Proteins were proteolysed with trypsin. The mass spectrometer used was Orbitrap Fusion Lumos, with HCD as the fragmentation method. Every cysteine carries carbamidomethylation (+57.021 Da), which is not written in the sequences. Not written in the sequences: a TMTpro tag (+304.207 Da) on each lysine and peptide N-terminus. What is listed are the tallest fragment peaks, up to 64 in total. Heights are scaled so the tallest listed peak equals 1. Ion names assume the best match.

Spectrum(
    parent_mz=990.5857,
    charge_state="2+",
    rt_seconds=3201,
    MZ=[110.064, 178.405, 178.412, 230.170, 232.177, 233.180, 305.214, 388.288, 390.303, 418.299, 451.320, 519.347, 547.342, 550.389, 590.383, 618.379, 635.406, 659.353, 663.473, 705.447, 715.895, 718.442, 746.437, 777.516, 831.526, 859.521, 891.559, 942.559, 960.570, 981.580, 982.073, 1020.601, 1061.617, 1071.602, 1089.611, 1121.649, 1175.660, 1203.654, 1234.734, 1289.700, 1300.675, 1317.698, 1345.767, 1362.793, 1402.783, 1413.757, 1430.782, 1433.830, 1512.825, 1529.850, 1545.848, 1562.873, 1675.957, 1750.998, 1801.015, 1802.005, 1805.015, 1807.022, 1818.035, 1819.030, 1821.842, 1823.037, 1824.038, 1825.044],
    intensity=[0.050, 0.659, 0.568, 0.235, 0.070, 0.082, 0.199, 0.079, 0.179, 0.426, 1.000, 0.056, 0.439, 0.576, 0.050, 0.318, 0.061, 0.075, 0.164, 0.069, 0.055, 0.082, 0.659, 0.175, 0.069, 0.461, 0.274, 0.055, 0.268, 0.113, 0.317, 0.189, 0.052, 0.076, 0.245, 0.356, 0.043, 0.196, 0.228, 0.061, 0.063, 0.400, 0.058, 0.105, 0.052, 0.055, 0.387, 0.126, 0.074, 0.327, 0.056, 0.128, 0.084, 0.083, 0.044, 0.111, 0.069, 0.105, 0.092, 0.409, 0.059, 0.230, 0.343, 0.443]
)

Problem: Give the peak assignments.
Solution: 451.320 (y1 +K), 550.389 (y2 +V), 663.473 (y3 +I), 777.516 (y4 +N), 891.559 (y5 +N), 1020.601 (y6 +E), 1121.649 (y7 +T), 1234.734 (y8 +L), 1362.793 (y9 +Q), 1433.830 (y10 +A), 1562.873 (y11 +E), 418.299 (b1 +L), 547.342 (b2 +E), 618.379 (b3 +A), 746.437 (b4 +Q), 859.521 (b5 +L), 960.570 (b6 +T), 1089.611 (b7 +E), 1203.654 (b8 +N), 1317.698 (b9 +N), 1430.782 (b10 +I), 1529.850 (b11 +V), 1345.767 (y9-NH3), 1545.848 (y11-NH3), 942.559 (b6-H2O), 1071.602 (b7-H2O), 1300.675 (b9-NH3), 1413.757 (b10-NH3), 1512.825 (b11-NH3), 390.303 (a1), 519.347 (a2), 590.383 (a3), 718.442 (a4), 831.526 (a5), 1061.617 (a7), 1175.660 (a8), 1289.700 (a9), 1402.783 (a10), 981.580 (precursor-H2O^2), 982.073 (precursor-NH3^2), 305.214 (whole tag)

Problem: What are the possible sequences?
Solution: LEAQLTENNIVK
Match probability: 99%

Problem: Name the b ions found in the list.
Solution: b1, b2, b3, b4, b5, b6, b7, b8, b9, b10 and b11.

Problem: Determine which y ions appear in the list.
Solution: y1, y2, y3, y4, y5, y6, y7, y8, y9, y10 and y11.

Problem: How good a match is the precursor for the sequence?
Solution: Calculation gives m/z 990.5847, hence an error of +1.0 ppm.